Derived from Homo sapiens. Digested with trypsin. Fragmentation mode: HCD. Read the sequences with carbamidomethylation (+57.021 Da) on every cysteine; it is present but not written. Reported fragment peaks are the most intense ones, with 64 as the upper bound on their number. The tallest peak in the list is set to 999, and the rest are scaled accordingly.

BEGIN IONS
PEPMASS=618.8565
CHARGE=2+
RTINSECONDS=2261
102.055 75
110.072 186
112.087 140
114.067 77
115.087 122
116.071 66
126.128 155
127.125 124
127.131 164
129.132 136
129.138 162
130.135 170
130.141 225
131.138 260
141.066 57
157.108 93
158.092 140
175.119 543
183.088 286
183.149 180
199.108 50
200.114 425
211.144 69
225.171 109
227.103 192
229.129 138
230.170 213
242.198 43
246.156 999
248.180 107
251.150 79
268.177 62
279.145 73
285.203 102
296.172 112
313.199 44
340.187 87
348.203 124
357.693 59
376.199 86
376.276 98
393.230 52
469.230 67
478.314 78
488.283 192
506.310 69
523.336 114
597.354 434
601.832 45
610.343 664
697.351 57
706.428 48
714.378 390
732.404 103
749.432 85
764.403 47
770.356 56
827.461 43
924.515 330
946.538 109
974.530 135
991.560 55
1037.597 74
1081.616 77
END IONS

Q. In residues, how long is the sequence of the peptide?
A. Number of residues: 10.

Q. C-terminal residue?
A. Arginine (R).

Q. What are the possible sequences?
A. (+43.01)-RIPIPELEAR
Reliability: 99%

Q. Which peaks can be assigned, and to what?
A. 175.119 -> y1 +R, 246.156 -> y2 +A, 488.283 -> y4 +LE, 714.378 -> y6 +PE, 357.693 -> y6++, 827.461 -> y7 +I, 924.515 -> y8 +P, 1037.597 -> y9 +I, 200.114 -> b1 +(+43.01)-R, 313.199 -> b2 +I, 523.336 -> b4 +PI, 749.432 -> b6 +PE, 991.560 -> b8 +LE, 157.108 -> y1-H2O, 158.092 -> y1-NH3, 229.129 -> y2-NH3, 697.351 -> y6-NH3, 296.172 -> b2-NH3, 506.310 -> b4-NH3, 732.404 -> b6-NH3, 974.530 -> b8-NH3, 285.203 -> a2, 610.343 -> p-NH3++, 183.149 -> int IP-CO, 199.108 -> int PE-CO, 211.144 -> int IP, 227.103 -> int PE, 340.187 -> int IPE, 469.230 -> int PELE, 102.055 -> imm E, 112.087 -> imm R-NH3

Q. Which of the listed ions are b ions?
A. b1, b2, b4, b6 and b8.

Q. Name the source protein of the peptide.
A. Mitochondrial-processing peptidase subunit beta (PMPCB, O75439), residues 432 to 441.